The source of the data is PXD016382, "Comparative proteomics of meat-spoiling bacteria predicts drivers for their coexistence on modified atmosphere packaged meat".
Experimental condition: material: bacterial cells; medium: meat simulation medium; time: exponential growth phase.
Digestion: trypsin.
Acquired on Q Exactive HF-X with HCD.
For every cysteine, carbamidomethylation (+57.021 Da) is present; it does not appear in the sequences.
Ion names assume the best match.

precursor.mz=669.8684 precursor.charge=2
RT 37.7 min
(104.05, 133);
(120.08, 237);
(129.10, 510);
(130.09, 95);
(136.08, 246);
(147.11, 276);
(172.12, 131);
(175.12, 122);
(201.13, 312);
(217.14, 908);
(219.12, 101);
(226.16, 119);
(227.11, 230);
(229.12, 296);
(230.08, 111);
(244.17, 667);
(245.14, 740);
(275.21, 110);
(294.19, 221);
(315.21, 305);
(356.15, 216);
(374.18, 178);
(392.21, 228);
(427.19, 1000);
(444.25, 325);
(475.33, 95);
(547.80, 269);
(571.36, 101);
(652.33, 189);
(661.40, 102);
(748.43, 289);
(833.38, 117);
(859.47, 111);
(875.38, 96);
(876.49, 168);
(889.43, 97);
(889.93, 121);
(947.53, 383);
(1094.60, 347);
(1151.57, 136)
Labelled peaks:
| m/z | ion |
|---|---|
| 147.11 | y1 |
| 275.21 | y2 |
| 475.33 | y4 |
| 661.40 | y6 |
| 748.43 | y7 |
| 876.49 | y8 |
| 947.53 | y9 |
| 1094.60 | y10 |
| 547.80 | y10++ |
| 245.14 | b2 |
| 392.21 | b3 |
| 129.10 | y1-H2O |
| 130.09 | y1-NH3 |
| 859.47 | y8-NH3 |
| 217.14 | a2 |
| 201.13 | int. TV |
| 219.12 | int. FA |
| 444.25 | int. DTVK |
| 104.05 | imm(M) |
| 120.08 | imm(F) |
Peptide call: MLFAQSADTVKK
Confidence in the match: almost certain
Mods: none; Chemical formula: C59H99N15O18S; Mass error: +15.6 ppm; Explained intensity: 55%